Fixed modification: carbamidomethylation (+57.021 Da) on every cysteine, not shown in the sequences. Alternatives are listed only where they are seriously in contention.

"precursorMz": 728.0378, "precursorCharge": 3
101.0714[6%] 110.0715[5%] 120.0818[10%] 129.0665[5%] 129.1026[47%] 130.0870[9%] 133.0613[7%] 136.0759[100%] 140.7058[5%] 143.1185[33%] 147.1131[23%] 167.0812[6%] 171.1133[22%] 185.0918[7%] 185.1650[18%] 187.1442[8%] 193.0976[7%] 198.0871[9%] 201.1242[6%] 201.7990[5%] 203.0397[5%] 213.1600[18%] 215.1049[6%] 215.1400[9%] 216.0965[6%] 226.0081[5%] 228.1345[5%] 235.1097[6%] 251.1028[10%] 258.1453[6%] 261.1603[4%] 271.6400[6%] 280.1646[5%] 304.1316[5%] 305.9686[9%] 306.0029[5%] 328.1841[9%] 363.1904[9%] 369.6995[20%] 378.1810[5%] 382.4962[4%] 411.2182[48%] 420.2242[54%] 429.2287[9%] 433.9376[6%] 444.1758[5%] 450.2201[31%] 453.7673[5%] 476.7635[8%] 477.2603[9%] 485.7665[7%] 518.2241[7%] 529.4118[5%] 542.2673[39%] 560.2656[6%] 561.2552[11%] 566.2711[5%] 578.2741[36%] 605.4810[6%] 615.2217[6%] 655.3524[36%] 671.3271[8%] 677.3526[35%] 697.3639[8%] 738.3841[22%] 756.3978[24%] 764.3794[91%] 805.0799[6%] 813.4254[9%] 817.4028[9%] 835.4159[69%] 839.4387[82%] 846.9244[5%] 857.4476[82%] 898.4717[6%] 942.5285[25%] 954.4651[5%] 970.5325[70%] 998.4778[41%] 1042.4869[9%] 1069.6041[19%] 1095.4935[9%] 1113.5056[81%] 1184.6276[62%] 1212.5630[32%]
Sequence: RQEQLTTIVDYASVQSSEK (99%)
Elemental formula: C92H152N26O35; Theoretical neutral mass: 2181.0913 Da; Error: +0.1 ppm; Backbone bonds with an ion: 14 of 18; Source protein: Ribonuclease R (rnr, Q185A2); Residues the ladder does not order: R1-Q4, S17-E18
Peak assignments: 101.0714 -> Imm-Q, 129.1026 -> y(1)-H2O, 130.0870 -> y(1)-NH3, 136.0759 -> Imm-Y, 147.1131 -> y(1), 185.1650 -> int. IV-CO, 187.1442 -> int. LT-CO, 198.0871 -> int. QS-H2O, 213.1600 -> int. IV, 215.1049 -> int. VD, 215.1400 -> int. LT, 216.0965 -> int. QS, 228.1345 -> int. VQ, 235.1097 -> int. YA, 258.1453 -> y(2)-H2O, 271.6400 -> b(4)^2+, 328.1841 -> b(5)^2+, 363.1904 -> y(3), 369.6995 -> b(6)-H2O^2+, 420.2242 -> b(7)-H2O^2+, 429.2287 -> b(7)^2+, 450.2201 -> y(4), 476.7635 -> b(8)-H2O^2+, 477.2603 -> b(8)-NH3^2+, 485.7665 -> b(8)^2+, 542.2673 -> b(4), 560.2656 -> y(5)-H2O, 561.2552 -> y(5)-NH3, 578.2741 -> y(5), 655.3524 -> b(5), 677.3526 -> y(6), 738.3841 -> b(6)-H2O, 756.3978 -> b(6), 764.3794 -> y(7), 817.4028 -> y(8)-H2O, 835.4159 -> y(8), 839.4387 -> b(7)-H2O, 857.4476 -> b(7), 970.5325 -> b(8), 998.4778 -> y(9), 1069.6041 -> b(9), 1095.4935 -> y(10)-H2O, 1113.5056 -> y(10), 1184.6276 -> b(10), 1212.5630 -> y(11)

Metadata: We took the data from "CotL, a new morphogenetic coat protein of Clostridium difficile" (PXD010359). Derived from Clostridioides difficile 630. The study characterises CotL, a spore coat protein of Clostridioides difficile needed for assembly of the spore coat and exosporium. Shotgun proteomics of purified spores was used to identify spore proteins. Only one run, from strain 630 spores, is deposited here. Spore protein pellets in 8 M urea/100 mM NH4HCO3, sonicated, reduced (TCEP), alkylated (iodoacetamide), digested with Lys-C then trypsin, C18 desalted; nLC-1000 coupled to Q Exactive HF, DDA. The sample: strain: 630; material: spores; extract: total spore proteins, urea 8 M. Digestion: trypsin. The instrument was Q Exactive HF, and the fragmentation method was HCD.